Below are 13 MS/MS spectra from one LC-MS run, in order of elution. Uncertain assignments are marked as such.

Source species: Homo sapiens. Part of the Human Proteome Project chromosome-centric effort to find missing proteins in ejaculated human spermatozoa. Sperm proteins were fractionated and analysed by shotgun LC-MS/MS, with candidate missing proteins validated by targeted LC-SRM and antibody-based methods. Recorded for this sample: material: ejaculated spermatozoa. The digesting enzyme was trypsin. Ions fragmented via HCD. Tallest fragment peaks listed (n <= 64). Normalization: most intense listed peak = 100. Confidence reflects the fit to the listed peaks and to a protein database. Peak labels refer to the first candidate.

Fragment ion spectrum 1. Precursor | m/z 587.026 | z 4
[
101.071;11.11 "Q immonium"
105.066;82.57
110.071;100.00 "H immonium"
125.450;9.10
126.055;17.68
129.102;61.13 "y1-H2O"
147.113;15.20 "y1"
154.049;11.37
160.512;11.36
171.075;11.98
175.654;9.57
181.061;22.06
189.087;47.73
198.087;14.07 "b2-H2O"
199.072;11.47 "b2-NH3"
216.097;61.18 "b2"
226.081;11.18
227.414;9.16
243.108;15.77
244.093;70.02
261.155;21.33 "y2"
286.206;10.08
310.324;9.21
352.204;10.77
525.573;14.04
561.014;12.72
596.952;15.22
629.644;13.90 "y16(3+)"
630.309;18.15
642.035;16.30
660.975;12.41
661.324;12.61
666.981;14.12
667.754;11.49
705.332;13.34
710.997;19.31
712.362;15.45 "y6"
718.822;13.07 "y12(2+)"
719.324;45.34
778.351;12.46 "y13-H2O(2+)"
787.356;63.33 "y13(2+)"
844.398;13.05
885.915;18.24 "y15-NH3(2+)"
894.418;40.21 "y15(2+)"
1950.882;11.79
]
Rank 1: SQN(deam)QVTIHSQDQEHGHKENK [0.60]; alternatively SQNQ(deam)VTIHSQDQEHGHKENK [0.30]
From protein: Semenogelin-2 (SEMG2, Q02383)
Protein positions: 326-345
Species: Homo sapiens

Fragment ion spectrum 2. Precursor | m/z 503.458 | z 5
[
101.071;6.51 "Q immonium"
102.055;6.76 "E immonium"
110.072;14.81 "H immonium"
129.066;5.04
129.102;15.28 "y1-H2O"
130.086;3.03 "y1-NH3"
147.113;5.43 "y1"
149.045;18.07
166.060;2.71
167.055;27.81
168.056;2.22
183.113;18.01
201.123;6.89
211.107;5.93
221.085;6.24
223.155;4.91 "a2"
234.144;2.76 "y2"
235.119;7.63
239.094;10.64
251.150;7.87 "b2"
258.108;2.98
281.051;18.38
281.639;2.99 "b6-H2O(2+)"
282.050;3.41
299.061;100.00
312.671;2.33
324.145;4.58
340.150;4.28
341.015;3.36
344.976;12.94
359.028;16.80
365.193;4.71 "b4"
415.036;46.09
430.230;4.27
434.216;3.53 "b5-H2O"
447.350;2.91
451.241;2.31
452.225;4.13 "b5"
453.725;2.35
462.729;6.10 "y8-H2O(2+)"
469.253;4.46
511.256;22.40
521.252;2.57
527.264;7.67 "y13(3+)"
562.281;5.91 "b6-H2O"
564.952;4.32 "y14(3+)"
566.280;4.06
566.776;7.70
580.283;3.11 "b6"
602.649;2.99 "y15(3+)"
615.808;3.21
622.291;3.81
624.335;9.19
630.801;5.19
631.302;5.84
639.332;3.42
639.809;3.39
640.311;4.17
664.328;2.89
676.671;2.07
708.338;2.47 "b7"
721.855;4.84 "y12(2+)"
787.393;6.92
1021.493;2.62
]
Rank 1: HLGGSQQLLHN(deam)KQEGRDHDKSK [0.80]; alternatively HLGGSQQLLHNKQ(deam)EGRDHDKSK [0.20]
From protein: Semenogelin-1 (SEMG1, P04279)
Protein positions: 99-120
Species: Homo sapiens

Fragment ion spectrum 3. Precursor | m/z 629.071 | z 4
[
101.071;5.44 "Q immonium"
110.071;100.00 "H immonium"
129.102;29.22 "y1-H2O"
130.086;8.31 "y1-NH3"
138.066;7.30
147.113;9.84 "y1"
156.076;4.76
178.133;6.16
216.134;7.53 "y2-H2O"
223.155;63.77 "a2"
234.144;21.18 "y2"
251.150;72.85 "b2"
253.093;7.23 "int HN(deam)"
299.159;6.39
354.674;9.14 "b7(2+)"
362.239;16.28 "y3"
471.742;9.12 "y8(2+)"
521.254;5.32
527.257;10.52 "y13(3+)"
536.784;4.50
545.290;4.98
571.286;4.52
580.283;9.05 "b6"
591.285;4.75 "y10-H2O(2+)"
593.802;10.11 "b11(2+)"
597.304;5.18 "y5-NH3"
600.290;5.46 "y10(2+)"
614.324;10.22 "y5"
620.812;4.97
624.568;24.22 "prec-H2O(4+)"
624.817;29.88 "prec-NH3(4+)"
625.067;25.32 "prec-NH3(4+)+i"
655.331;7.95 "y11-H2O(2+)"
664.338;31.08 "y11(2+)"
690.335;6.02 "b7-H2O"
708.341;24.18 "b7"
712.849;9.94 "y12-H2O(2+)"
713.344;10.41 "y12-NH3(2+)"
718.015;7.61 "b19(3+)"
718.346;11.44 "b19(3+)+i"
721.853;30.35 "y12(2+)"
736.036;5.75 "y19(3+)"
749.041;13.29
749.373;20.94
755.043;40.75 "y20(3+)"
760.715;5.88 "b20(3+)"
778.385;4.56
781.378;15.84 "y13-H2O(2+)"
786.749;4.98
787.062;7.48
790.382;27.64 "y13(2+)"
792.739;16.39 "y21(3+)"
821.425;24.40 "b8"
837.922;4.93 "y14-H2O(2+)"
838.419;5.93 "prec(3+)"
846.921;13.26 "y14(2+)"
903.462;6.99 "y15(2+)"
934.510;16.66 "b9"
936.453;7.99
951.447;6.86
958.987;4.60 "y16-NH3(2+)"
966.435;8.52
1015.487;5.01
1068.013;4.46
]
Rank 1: HLGGSQQLLHN(deam)KQEGRDHDKSK [0.99]
From protein: Semenogelin-1 (SEMG1, P04279)
Protein positions: 99-120
Species: Homo sapiens

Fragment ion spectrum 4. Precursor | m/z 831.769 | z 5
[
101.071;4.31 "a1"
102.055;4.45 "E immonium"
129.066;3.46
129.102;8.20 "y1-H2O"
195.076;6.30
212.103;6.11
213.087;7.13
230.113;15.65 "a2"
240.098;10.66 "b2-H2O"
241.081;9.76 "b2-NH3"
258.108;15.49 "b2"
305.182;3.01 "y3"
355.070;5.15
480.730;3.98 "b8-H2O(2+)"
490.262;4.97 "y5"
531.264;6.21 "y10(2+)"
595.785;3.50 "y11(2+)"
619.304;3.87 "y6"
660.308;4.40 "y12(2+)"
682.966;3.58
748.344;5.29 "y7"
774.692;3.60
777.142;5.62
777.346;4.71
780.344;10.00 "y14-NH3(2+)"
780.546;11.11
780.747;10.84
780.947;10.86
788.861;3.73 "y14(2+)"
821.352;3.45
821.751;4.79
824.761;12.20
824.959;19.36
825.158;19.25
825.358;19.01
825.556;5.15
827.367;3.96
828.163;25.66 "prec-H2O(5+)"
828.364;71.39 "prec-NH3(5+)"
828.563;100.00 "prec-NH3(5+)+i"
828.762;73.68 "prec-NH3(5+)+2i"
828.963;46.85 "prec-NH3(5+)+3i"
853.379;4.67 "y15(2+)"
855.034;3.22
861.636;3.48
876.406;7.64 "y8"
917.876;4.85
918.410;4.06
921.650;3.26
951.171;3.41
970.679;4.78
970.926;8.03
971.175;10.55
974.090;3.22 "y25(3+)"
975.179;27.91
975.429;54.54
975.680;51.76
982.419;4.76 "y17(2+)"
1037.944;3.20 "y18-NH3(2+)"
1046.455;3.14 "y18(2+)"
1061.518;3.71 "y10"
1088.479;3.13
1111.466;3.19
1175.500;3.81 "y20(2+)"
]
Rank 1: QEPTQEHKQEEGQKQEEQEEEQEEEGKQEEGQGTK [0.90]
From protein: Acrosin-binding protein (ACRBP, Q8NEB7)
Protein positions: 205-239
Species: Homo sapiens

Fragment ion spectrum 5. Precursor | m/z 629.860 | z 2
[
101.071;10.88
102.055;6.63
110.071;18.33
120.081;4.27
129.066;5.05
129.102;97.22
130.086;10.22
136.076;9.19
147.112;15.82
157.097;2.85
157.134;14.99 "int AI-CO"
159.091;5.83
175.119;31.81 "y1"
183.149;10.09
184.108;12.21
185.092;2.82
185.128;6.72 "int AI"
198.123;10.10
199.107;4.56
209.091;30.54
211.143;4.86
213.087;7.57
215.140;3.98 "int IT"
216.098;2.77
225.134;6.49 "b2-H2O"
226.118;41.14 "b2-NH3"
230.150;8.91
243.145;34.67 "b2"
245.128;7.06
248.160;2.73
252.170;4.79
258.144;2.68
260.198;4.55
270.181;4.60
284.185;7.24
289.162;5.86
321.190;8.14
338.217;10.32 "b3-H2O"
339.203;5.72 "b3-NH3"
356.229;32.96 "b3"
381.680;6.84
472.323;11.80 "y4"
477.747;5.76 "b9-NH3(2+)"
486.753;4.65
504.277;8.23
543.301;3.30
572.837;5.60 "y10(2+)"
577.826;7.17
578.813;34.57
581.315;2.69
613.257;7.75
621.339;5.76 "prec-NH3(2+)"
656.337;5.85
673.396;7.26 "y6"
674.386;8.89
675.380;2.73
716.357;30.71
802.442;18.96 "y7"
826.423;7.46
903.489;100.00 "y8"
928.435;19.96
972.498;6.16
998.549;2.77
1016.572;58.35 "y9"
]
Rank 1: NKITQ(deam)SNAILR [0.50]; alternatively NKITQSN(deam)AILR [0.45]
From protein: Glutathione S-transferase Mu 3 (GSTM3, P21266)
Protein positions: 72-82
Species: Homo sapiens

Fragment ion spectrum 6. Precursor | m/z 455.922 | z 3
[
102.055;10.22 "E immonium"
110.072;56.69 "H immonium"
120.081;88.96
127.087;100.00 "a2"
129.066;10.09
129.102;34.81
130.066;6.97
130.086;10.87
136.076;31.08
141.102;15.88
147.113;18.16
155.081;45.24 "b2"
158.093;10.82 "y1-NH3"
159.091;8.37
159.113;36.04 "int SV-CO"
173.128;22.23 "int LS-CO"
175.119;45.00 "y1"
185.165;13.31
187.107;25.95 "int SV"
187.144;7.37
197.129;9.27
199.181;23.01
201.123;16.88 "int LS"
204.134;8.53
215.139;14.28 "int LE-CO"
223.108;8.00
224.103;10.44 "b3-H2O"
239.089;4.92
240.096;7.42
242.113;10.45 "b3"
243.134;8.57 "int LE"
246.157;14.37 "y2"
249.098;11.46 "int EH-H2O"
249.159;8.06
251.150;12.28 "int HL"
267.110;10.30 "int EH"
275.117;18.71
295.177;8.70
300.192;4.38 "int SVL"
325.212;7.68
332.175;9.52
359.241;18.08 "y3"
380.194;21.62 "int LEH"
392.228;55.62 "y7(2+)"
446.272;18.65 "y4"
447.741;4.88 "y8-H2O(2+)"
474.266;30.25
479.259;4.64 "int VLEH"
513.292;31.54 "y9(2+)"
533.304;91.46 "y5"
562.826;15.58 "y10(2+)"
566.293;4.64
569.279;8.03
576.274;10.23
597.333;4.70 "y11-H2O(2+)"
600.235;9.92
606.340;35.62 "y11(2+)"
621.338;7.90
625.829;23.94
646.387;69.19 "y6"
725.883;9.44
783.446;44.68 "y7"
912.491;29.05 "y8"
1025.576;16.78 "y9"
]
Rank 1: GPSVLEHLSSLAR [0.99]
From protein: Dynein axonemal heavy chain 1 (DNAH1, Q9P2D7)
Protein positions: 427-439
Species: Homo sapiens

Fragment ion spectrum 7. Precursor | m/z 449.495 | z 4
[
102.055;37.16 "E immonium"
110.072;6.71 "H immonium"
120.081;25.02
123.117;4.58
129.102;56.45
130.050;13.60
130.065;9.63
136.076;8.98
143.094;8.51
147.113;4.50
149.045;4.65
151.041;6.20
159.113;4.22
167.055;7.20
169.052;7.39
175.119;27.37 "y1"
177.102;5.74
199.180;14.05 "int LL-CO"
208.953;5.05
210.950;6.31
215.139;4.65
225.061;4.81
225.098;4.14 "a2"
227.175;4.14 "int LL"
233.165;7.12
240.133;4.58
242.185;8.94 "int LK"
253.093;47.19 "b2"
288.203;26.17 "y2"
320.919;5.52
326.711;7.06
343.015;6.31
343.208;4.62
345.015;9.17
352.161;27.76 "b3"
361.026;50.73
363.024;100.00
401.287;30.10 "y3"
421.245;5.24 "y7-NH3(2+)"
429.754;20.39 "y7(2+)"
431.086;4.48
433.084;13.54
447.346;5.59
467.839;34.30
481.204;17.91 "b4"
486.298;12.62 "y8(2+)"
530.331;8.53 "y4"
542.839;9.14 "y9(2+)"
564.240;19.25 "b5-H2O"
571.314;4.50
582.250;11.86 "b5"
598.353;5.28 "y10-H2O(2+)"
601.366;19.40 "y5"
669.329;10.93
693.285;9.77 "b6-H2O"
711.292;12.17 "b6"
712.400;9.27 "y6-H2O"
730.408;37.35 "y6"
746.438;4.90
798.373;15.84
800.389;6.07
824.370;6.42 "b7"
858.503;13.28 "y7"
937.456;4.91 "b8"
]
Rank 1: DHVETELLKEAELIR [0.99]
From protein: Tektin-4 (TEKT4, Q8WW24)
Protein positions: 158-172
Species: Homo sapiens

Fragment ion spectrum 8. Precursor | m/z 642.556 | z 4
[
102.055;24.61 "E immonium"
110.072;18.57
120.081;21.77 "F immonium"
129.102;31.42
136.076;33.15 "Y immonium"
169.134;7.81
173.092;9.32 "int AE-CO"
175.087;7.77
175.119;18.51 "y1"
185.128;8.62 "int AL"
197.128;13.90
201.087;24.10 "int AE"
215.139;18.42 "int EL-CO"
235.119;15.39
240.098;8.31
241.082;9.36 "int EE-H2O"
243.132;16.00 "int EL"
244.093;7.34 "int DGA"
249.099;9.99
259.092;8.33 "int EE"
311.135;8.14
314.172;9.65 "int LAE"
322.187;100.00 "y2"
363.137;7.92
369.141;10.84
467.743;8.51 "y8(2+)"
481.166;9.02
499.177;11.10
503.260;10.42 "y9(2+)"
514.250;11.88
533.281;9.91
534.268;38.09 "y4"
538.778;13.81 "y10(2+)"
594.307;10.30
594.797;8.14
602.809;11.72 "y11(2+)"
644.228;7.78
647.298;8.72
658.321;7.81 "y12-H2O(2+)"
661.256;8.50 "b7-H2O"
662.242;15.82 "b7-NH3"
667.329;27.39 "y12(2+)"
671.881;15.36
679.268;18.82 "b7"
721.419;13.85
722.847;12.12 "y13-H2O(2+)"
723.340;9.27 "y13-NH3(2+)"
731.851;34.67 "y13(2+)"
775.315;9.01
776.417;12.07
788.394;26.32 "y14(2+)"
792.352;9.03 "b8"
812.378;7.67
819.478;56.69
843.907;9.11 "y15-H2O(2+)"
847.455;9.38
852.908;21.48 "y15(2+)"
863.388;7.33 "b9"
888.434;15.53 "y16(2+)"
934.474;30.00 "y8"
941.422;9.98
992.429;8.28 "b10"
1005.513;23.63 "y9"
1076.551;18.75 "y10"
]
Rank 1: YSNDGAALAELEEQAASANKPN(deam)FR [0.98]
From protein: A-kinase anchor protein 4 (AKAP4, Q5JQC9)
Protein positions: 714-737
Species: Homo sapiens

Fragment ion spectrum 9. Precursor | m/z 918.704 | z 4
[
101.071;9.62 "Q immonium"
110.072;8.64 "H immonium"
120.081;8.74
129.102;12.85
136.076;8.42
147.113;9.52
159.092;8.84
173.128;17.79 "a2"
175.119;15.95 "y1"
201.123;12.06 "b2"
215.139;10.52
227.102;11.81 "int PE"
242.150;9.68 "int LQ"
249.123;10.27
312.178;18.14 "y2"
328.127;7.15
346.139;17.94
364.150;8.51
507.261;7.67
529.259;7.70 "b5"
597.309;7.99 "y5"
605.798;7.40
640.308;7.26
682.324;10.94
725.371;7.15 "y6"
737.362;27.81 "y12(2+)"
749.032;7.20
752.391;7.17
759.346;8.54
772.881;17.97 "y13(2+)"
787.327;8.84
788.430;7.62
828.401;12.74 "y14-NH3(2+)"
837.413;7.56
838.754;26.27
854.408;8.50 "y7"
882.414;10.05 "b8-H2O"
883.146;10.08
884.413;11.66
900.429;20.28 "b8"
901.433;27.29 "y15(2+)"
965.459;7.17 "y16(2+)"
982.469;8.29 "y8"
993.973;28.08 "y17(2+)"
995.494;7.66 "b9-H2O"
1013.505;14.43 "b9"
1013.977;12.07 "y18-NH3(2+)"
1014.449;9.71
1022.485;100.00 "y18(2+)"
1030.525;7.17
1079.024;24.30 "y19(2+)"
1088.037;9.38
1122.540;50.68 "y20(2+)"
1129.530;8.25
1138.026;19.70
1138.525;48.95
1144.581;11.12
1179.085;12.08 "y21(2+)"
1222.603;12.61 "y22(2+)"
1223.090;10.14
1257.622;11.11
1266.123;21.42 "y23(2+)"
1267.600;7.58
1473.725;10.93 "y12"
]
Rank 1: LSN(deam)NVEELLQSSLSLGGQEQAPEHKQEQGVEHR [0.50]; alternatively LSNN(deam)VEELLQSSLSLGGQEQAPEHKQEQGVEHR [0.45]
From protein: Acrosin-binding protein (ACRBP, Q8NEB7)
Protein positions: 172-204
Species: Homo sapiens

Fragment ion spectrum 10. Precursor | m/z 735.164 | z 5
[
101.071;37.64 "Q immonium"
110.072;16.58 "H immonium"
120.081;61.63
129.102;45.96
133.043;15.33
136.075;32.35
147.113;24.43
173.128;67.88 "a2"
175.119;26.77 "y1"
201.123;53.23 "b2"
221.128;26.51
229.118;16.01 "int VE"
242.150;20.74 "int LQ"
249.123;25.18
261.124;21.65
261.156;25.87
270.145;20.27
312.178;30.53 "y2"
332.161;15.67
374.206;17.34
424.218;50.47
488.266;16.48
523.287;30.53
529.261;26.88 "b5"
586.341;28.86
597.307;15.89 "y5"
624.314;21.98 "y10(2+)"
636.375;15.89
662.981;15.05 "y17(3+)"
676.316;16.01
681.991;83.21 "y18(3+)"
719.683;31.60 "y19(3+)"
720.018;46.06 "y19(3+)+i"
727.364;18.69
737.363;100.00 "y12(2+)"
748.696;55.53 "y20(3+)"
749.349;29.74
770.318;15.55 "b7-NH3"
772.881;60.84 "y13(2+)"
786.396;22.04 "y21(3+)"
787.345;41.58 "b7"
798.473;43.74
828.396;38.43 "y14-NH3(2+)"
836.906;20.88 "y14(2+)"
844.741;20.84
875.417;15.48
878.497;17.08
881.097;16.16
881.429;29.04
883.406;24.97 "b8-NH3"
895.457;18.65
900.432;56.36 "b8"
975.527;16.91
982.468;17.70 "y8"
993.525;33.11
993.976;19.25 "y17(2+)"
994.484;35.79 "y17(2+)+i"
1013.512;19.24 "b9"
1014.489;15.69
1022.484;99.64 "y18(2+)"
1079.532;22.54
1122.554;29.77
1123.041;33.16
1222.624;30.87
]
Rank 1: LSN(deam)NVEELLQSSLSLGGQEQAPEHKQEQGVEHR [0.55]; alternatively LSNN(deam)VEELLQSSLSLGGQEQAPEHKQEQGVEHR [0.45]
From protein: Acrosin-binding protein (ACRBP, Q8NEB7)
Protein positions: 172-204
Species: Homo sapiens

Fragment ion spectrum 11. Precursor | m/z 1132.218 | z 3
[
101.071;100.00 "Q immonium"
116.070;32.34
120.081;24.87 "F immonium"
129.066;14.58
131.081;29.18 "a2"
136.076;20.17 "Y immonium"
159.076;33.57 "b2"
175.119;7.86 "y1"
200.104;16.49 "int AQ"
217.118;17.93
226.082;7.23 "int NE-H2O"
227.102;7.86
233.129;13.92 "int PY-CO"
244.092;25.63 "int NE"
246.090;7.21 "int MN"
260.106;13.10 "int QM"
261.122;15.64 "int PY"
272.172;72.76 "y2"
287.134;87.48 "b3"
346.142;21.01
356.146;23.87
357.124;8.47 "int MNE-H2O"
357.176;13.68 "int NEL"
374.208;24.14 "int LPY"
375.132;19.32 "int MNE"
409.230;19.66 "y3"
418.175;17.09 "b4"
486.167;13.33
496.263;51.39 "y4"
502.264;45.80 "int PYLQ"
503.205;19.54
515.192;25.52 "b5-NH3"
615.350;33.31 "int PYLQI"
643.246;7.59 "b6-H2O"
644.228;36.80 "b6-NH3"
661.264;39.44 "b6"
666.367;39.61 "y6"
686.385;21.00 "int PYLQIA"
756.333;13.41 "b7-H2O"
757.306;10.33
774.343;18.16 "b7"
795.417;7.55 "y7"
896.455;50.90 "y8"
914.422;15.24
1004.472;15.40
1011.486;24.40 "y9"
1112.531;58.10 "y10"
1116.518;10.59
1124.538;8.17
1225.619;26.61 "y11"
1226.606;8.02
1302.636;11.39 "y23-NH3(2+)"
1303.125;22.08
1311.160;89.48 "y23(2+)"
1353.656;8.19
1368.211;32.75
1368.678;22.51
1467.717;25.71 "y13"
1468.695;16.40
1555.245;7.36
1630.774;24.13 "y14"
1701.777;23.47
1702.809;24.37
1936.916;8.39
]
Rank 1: SAQMNELPYLQIASFAYNQITDTEGISHPR [0.99]
From protein: Leucine-rich repeat-containing protein 23 (LRRC23, Q53EV4)
Protein positions: 127-156
Species: Homo sapiens

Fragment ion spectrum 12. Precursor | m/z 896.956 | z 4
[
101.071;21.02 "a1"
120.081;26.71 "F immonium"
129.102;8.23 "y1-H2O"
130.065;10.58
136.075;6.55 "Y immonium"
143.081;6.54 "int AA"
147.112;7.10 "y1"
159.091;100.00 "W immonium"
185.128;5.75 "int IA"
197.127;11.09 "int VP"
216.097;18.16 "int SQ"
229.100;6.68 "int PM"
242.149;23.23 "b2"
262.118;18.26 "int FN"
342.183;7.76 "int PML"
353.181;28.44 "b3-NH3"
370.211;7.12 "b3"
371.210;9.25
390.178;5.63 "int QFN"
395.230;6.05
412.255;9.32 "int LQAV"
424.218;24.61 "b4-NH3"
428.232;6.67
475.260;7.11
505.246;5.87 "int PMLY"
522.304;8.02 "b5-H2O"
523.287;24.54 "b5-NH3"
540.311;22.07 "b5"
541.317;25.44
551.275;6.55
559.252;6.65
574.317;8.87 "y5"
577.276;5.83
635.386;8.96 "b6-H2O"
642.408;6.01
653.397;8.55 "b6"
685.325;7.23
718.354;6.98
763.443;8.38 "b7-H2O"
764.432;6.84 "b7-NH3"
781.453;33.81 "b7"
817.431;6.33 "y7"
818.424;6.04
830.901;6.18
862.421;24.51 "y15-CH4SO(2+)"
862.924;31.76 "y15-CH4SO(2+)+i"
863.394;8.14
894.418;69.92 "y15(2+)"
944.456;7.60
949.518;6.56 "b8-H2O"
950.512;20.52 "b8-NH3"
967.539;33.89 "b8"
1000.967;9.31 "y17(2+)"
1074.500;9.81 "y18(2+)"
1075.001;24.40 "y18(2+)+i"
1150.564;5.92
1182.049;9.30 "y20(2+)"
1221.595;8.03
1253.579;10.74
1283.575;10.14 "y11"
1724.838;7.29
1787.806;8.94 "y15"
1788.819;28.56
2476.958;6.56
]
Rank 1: QLQAVLQWIAASQFNVPMLYFM(ox)GDKDGQLEK [0.85]; alternatively QLQAVLQWIAASQFNVPM(ox)LYFMGDKDGQLEK [0.05]
From protein: A-kinase anchor protein 4 (AKAP4, Q5JQC9)
Protein positions: 773-803
Species: Homo sapiens

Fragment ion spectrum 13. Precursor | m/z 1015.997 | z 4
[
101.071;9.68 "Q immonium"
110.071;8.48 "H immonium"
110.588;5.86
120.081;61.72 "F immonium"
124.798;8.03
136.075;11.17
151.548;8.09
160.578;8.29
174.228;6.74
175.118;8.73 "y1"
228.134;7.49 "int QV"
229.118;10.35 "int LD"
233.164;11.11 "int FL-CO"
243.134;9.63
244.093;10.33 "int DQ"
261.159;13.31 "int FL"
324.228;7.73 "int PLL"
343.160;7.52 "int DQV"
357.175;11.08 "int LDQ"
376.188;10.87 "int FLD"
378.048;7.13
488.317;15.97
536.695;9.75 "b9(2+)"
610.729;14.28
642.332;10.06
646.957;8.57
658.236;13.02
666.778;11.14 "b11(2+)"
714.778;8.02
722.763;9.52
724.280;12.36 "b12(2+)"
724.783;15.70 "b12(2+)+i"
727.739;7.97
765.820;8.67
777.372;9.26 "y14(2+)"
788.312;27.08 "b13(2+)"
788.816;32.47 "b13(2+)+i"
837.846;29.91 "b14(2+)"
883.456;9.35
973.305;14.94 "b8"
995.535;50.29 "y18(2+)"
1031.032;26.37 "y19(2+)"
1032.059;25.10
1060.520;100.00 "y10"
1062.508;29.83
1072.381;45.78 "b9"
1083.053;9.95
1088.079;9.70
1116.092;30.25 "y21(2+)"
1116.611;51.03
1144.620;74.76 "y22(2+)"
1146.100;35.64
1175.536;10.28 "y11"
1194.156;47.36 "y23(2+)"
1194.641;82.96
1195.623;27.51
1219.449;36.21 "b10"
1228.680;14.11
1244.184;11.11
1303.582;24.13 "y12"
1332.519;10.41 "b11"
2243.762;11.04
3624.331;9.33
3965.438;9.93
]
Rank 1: VC(cam)HGDC(cam)EDVFLDQVVGGLAPLLLHLQDPQATVASAC(cam)R [0.90]
From protein: Maestro heat-like repeat-containing protein family member 1 (MROH1, Q8NDA8)
Protein positions: 1479-1515
Species: Homo sapiens